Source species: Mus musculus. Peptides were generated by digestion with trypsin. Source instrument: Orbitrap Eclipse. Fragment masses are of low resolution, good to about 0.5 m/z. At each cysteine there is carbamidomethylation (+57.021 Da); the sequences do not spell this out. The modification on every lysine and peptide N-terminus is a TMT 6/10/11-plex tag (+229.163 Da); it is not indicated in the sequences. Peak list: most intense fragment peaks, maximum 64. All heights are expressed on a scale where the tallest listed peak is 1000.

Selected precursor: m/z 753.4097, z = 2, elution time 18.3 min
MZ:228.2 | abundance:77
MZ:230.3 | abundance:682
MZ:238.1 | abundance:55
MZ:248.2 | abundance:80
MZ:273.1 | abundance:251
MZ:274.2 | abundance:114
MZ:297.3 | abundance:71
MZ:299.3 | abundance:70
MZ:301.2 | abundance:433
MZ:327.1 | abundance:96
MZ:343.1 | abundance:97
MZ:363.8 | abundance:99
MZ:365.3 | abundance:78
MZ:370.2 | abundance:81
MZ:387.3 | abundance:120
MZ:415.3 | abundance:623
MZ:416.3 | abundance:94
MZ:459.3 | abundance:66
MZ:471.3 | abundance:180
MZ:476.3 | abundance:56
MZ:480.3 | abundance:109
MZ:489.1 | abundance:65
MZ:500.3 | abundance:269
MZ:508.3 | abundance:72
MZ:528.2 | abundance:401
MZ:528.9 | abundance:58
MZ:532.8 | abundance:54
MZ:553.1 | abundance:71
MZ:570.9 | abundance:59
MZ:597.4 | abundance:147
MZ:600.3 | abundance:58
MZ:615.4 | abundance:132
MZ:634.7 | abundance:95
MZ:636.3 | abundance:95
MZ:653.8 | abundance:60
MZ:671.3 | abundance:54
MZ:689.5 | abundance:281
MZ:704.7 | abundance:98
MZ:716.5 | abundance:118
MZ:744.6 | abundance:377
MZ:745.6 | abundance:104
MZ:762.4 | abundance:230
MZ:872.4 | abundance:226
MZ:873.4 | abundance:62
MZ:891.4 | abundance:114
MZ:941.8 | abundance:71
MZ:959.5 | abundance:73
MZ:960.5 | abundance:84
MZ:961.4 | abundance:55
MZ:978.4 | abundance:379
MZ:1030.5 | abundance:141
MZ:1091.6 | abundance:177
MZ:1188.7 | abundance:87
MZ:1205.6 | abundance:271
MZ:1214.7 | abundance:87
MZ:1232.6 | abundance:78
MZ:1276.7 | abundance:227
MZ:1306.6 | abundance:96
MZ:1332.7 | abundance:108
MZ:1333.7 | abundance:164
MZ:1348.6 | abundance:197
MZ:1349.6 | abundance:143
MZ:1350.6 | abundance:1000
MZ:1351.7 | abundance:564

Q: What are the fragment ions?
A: 273.1 is a1, 274.2 is y2, 301.2 is b1, 387.3 is a2, 415.3 is b2, 416.3 is b2 13C, 459.3 is y4-NH3, 476.3 is y4, 500.3 is a3, 528.2 is b3, 597.4 is b4-H2O, 615.4 is b4, 744.6 is precursor-H2O++, 762.4 is y7, 872.4 is b6, 891.4 is y8, 959.5 is b7, 960.5 is y9-H2O, 978.4 is y9, 1030.5 is b8, 1091.6 is y10, 1205.6 is y11, 1214.7 is b10-H2O, 1232.6 is b10

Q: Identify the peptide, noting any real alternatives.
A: {"ANISEQSATTVR": 0.99}

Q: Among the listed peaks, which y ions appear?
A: y2, y4, y7, y8, y9, y10 and y11.

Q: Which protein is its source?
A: Sodium/hydrogen exchanger 3 (Slc9a3, G3X939), residues 320 to 331.

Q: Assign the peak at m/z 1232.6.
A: m/z 1232.6 = b10; the first 10 residues (ANISEQSATT), charge 1+.

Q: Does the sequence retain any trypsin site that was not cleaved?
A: None were missed.